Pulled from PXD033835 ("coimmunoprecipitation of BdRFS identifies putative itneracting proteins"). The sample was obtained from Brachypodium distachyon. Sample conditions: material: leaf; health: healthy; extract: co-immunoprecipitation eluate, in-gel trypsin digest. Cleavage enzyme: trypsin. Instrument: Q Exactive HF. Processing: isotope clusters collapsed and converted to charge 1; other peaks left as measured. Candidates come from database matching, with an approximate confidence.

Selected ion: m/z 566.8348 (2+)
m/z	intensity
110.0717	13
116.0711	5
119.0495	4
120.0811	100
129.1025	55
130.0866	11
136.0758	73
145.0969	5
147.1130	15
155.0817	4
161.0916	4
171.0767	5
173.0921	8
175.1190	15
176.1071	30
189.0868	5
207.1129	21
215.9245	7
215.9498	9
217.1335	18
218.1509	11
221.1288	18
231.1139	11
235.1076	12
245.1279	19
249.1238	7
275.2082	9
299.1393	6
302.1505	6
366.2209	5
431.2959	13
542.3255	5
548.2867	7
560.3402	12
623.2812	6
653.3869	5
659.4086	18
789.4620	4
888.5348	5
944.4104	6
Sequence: PFVAHHLLAK
Confidence in the match: moderate
Fragment ions: 110.0717 = immonium H, 120.0811 = immonium F, 129.1025 = y1-H2O, 130.0866 = y1-NH3, 147.1130 = y1, 217.1335 = a2, 218.1509 = y2, 245.1279 = b2, 789.4620 = y7, 888.5348 = y8